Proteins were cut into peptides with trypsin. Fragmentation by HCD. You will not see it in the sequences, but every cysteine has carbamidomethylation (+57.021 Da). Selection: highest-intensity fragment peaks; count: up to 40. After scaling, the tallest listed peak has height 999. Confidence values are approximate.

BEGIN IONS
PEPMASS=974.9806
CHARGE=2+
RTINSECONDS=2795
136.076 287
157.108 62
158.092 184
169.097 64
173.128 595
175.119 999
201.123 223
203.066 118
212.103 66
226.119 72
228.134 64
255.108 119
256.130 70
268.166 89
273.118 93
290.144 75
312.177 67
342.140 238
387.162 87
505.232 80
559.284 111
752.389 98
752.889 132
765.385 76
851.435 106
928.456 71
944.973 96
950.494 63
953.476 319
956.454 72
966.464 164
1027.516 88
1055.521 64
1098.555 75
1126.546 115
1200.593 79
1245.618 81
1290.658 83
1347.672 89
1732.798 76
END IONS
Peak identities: y1 +R at 175.119, y2 +D at 290.144, y4 +TN at 505.232, y7 +AFK at 851.435, y8 +V at 950.494, y10 +SY at 1200.593, y11 +F at 1347.672, y12^2 +R at 752.389, y1-18 at 157.108, y1-17 at 158.092, y2-17 at 273.118, y3-17 at 387.162, b2-18 at 226.119, p-17^2 at 966.464, int LS-28 at 173.128, int LS at 201.123, int SD at 203.066, immonium Y at 136.076, y12^2+i at 752.889
Leading candidate: (carb)-SLSDRFSYVAFKTNDR 60% or SLSDRFSYVAFK(carb)TNDR 25% or something else 15%
Measured neutral mass: 1947.947 Da